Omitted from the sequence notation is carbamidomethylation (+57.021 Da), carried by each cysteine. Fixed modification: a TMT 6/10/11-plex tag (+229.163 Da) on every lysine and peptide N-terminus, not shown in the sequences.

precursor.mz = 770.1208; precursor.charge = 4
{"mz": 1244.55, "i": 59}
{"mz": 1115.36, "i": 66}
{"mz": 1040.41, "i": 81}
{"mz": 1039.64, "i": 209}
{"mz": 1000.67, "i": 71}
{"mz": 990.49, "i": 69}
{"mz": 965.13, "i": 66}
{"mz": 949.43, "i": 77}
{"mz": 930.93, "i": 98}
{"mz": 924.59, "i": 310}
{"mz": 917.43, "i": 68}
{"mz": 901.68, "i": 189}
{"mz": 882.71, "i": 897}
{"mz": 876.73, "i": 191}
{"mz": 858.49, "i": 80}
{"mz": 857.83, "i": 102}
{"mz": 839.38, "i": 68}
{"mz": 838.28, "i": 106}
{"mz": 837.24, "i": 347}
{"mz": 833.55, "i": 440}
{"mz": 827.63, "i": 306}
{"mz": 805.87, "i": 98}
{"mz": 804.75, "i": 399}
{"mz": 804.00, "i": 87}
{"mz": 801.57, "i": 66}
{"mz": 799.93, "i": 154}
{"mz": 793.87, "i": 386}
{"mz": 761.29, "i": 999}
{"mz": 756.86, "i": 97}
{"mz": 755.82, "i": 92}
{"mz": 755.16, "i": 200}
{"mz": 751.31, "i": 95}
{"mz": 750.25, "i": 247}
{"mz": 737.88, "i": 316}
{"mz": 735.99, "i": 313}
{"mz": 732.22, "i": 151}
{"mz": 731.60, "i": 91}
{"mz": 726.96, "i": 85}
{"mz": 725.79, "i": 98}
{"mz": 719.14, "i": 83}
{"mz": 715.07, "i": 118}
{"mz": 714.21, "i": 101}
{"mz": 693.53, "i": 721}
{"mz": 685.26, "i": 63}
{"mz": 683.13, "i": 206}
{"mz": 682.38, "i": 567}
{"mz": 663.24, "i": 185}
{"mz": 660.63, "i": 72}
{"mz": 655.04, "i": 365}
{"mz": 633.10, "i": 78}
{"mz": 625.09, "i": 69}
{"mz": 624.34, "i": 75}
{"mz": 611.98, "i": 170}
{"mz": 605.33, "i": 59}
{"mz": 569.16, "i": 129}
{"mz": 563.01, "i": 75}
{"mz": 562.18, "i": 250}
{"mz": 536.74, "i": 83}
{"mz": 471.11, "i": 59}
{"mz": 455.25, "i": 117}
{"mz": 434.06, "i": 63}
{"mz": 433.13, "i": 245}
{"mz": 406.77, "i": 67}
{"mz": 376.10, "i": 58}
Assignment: RKS[+79.9663]PLQDPFPEEDYSSTEGSGGR, probability 99%
Modified residues: phosphorylation on S3 | Elemental formula: C123[13C]8H204N33[15N]2O48P | Precursor error: -0.1 ppm | Explained intensity: 53% | Backbone bonds with an ion: 11 of 22 | Species: Homo sapiens | Precursor neutral mass: 3076.454 Da | Residues the ladder does not order: R1-D7, P8-F9, P10-E11, S20-R23
Explained peaks:
b18+++ 882.71
b13+++ 693.53
b7++ or b8-H3PO4++ 682.38
b9++ 804.75
b12+++ 655.04
y9 837.24
y14++ 735.99
y6 562.18
y8 750.25
y5 433.13
b13++ 1039.64
b19+++ 901.68
y7 663.24
b11+++ 611.98
y8-H2O 732.22
b4-H3PO4++ 455.25
y9 iso1 838.28
y16++ 857.83
y8 iso1 751.31
b10-H3PO4++ 804.00
y6 iso1 563.01
b13-H3PO4+++ 660.63
b11++ 917.43
b3-H3PO4++ 406.77
y11 1115.36
y5 iso1 434.06
y12 1244.55
y4 376.10

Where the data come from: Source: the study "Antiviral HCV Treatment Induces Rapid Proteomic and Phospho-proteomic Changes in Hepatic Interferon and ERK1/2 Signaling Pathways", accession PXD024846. organism=Homo sapiens. The sample: material: liver biopsy; clinical group: chronic hepatitis C virus infection; treatment: before and after direct-acting antiviral therapy mixed in TMT plex. Acquisition instrument: Orbitrap Fusion. Fragment masses are of low resolution, good to about 0.5 m/z.